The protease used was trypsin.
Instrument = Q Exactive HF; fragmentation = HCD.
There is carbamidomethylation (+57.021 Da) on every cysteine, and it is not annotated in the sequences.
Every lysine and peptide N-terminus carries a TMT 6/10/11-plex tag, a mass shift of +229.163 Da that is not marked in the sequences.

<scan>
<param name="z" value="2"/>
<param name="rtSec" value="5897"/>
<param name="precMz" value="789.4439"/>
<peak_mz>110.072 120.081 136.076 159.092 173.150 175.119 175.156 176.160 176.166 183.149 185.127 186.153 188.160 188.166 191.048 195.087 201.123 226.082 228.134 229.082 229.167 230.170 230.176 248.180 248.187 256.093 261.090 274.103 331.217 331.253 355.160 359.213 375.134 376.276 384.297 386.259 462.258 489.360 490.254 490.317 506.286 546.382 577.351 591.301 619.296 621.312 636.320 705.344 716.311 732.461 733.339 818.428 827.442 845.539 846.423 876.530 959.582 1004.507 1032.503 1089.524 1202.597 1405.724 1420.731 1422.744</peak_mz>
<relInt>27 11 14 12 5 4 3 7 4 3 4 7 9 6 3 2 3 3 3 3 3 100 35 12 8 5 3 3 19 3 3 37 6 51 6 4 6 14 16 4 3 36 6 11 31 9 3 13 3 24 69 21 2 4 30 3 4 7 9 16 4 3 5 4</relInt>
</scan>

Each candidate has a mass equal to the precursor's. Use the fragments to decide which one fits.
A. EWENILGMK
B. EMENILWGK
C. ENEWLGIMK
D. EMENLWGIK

D. b and y ions matched: 3 for A, 10 for B, 3 for C and 13 for D.

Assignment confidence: firm, 99%
Ions assigned: imm. W at 159.092, NL internal at 228.134, tag ion at 230.170, ME internal at 261.090, a(1) at 331.217, b(1) at 359.213, MEN internal at 375.134, y(1) at 376.276, a(2) at 462.258, y(2) at 489.360, b(2) at 490.254, y(3) at 546.382, a(3) at 591.301, b(3) at 619.296, a(4) at 705.344, b(4)-17 at 716.311, y(4) at 732.461, b(4) at 733.339, a(5) at 818.428, y(5) at 845.539, b(5) at 846.423, y(6) at 959.582, a(6) at 1004.507, b(6) at 1032.503, b(7) at 1089.524